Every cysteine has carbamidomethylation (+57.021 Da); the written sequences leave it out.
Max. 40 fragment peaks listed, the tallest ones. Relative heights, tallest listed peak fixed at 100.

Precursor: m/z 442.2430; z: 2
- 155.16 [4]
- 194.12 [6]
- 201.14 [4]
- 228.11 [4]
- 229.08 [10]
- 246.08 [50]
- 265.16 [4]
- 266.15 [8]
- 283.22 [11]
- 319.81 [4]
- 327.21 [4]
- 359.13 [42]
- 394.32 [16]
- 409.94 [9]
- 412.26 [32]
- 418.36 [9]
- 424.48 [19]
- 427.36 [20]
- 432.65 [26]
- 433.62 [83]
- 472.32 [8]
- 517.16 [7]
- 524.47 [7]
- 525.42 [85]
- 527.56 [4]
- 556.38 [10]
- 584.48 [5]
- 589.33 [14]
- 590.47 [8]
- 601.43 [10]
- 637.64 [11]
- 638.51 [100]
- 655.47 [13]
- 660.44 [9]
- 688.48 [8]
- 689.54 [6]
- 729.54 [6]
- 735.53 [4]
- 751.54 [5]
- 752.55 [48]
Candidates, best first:
- MNIIEQK[Label:13C(6)15N(2)] (high, 99%)
Modified residues: a heavy SILAC label on K7; Calculated mass: 882.4724 Da; Error: -1.1 ppm; Share of listed intensity explained: 73%; Cleavages seen: 6 of 6; From protein: Aldehyde dehydrogenase (NWMN_1858, A0A0H3KDU5); Taxon: Staphylococcus aureus; Precursor neutral mass: 882.471 Da; Residues whose order the peaks leave open: none
Annotated peaks: y1 (155.16) | y2 (283.22) | y3 (412.26) | y4 (525.42) | y5 (638.51) | y5^2+ (319.81) | y6 (752.55) | b2 (246.08) | b3 (359.13) | b4 (472.32) | b5 (601.43) | b6 (729.54) | y2-H2O (265.16) | y2-NH3 (266.15) | y3-H2O (394.32) | y6-NH3 (735.53) | b2-H2O (228.11) | b2-NH3 (229.08) | b5-NH3 (584.48) | p-H2O^2+ (433.62)

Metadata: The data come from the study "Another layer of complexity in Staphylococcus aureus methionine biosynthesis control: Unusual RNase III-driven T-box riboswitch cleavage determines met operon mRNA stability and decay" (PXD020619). Source species: Staphylococcus aureus subsp. aureus str. Newman. Sample conditions: strain: Newman; material: cells; medium: chemically defined medium without methionine; treatment: methionine addition after methionine deprivation; dose: 10 mM methionine. The proteins were cleaved with trypsin. Expect fragment mass errors of up to 0.5 m/z.